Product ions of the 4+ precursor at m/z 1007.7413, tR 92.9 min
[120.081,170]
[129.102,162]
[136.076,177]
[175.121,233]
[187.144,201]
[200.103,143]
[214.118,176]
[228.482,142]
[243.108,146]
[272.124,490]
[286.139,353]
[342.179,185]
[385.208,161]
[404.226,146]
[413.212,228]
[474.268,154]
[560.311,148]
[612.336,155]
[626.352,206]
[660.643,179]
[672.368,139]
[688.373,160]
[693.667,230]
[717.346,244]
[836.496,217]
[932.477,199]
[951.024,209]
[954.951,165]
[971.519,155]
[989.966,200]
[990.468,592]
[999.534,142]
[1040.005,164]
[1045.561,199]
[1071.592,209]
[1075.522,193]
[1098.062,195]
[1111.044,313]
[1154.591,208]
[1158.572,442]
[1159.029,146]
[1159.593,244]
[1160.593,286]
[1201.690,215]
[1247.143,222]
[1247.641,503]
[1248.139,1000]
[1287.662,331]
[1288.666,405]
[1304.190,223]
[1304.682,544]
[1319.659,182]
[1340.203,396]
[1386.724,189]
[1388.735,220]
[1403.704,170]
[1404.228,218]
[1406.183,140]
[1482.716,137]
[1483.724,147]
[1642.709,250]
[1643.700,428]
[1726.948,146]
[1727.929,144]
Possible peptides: {"NGTGINPYCALIEEAYGLDKIEFLQSHENQEIYQK": "low"}
Neutral mass: 4026.936 Da
Peak assignments: {"120.081": "Imm-F", "129.102": "y1-H2O", "136.076": "Imm-Y", "1406.183": "y23++"}

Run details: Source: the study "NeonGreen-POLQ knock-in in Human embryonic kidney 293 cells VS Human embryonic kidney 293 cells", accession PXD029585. Taxon: Homo sapiens. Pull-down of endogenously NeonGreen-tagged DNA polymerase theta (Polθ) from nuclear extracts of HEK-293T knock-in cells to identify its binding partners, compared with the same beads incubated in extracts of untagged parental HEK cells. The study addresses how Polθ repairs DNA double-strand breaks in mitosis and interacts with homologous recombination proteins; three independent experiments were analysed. Experimental condition: strain: HEK-293T; material: nuclear extract; extract: mNeonGreen-Trap immunoprecipitation. The sample was digested using trypsin. MS2 spectra: HCD, acquired on Orbitrap Exploris 480.